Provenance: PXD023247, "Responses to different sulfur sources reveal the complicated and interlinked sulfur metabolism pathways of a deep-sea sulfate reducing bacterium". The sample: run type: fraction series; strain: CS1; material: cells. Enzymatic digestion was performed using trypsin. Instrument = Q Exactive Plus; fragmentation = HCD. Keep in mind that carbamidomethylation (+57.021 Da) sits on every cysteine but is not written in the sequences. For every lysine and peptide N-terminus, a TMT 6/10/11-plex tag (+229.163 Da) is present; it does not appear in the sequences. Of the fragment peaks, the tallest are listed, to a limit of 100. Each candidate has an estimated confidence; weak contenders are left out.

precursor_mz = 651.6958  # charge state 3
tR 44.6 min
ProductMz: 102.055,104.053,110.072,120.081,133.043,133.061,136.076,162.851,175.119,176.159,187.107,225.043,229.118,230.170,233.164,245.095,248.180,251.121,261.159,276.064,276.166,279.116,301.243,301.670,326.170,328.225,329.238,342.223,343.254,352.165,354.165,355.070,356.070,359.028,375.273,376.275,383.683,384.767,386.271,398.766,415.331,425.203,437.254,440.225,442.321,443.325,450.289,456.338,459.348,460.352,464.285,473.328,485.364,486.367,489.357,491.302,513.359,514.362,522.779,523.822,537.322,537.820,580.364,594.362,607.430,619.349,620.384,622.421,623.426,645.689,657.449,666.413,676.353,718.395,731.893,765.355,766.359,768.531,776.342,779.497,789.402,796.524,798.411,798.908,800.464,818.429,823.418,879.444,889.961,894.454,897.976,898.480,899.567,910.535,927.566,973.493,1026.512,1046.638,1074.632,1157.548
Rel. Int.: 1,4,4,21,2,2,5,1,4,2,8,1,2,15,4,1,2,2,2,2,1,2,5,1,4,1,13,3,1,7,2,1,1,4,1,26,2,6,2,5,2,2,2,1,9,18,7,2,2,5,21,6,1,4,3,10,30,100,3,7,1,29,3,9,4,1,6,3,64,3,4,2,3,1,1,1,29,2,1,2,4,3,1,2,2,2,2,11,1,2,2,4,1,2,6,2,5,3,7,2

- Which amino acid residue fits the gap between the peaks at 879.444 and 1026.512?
  Observed difference: 147.068. Matching residue: phenylalanine (F). Residue mass: 147.068.

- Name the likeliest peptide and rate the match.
  RPLSIMFIDCDK
Est. probability: 0.99

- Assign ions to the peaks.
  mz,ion
104.05,immonium M
120.08,immonium F
133.04,immonium C(cam)
230.17,intact tag
326.17,y(3)(2+)
342.22,b(4)(2+)
376.28,y(1)
383.68,y(4)(2+)
386.27,b(1)
398.77,b(5)(2+)
440.23,y(5)(2+)
464.29,b(6)(2+)
491.30,y(2)
537.82,b(7)(2+)
594.36,b(8)(2+)
645.69,parent-18(3+)
666.41,b(4)-17
731.89,b(10)(2+)
766.36,y(4)
768.53,a(5)
779.50,b(5)-17
789.40,b(11)(2+)
796.52,b(5)
879.44,y(5)
899.57,a(6)
910.54,b(6)-17
927.57,b(6)
1026.51,y(6)
1046.64,a(7)
1074.63,b(7)
1157.55,y(7)

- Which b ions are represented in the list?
  b1, b4, b5, b6, b7, b8, b10 and b11.

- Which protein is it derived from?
  diguanylate cyclase (DQK91_18585, A0A6P1ZFY3), residues 226 to 237; the same sequence is also encoded elsewhere (other genes: 1).

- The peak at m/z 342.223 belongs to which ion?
  That peak, m/z 342.223, is b(4)(2+): the first 4 residues (RPLS), charge 2+.

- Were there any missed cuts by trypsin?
  No site was missed.